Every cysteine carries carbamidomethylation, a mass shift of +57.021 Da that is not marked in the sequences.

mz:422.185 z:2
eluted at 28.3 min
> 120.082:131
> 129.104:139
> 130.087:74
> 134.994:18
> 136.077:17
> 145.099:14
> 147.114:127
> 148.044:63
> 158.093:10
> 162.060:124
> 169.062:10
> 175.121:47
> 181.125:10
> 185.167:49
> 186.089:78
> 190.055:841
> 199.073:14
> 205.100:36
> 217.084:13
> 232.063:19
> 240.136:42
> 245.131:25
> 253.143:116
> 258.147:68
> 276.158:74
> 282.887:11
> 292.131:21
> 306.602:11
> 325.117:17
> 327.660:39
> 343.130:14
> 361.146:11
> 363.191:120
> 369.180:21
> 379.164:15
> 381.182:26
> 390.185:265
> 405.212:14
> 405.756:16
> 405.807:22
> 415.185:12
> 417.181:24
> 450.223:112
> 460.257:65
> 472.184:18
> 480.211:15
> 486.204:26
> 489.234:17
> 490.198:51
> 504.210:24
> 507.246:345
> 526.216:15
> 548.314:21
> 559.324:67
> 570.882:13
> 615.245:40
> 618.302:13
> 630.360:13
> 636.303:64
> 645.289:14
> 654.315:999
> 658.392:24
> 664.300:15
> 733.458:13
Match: (ac)-M(ox)FGSSEK (confidence 99%)
PTMs: acetylation on the N-terminus and oxidation on M1
Formula: C35H54N8O14S
Monoisotopic mass: 842.3480 Da
Share of listed intensity explained: 77%
Bond coverage: 6 of 6
Protein match: Lymphoid-specific helicase (HELLS, Q9NRZ9)
Protein positions: 491-497
Protein's organism: Homo sapiens
Ions assigned: y6 = 654.32; b1 = 190.06; y5 = 507.25; prec-CH4SO^2 = 390.19; y1-H2O = 129.10; imm(F) = 120.08; y1 = 147.11; a1 = 162.06; y3 = 363.19; y4 = 450.22; y1-NH3 = 130.09; y2 = 276.16; y2-H2O = 258.15; y6-H2O = 636.30; y6^2 = 327.66; int FG = 205.10; b5-CH4SO = 504.21; b4-CH4SO = 417.18; int FGS = 292.13; y5-H2O = 489.23; int FGSS = 379.16; int SE-H2O = 199.07; int SE = 217.08

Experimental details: The sample was taken from Homo sapiens. Fragmentation used: HCD.